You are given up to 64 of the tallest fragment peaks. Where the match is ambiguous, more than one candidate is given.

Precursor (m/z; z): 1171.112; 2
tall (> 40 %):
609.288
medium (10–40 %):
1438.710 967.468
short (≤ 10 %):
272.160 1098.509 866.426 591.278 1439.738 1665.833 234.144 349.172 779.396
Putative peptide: TLGLGYANIGGLLMTSGIPYDSK
Confidence: 90%
Other contenders: -
Mods: none; Molecular formula: C105H169N25O33S; Share of listed intensity explained: 97%; Source protein: Vitamin B12-dependent ribonucleotide reductase (BruAb1_1048, Q57D87); Measured neutral mass: 2340.209 Da; Order not shown by the fragments: T1-G3, L4-A7, N8-I9, G10-L13, G17-I18, P19-Y20, S22-K23
Peak assignments:
609.288,y5
1438.710,y14
967.468,y9
272.160,b3
1098.509,y10
866.426,y8
591.278,y5-H2O
1665.833,y16
234.144,y2
349.172,y3
779.396,y7

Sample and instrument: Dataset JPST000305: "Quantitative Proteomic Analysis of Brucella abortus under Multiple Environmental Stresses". Organism of origin: Brucella abortus. Sample details: strain: 104-M; material: cells. Digest: trypsin. MS used: Q Exactive.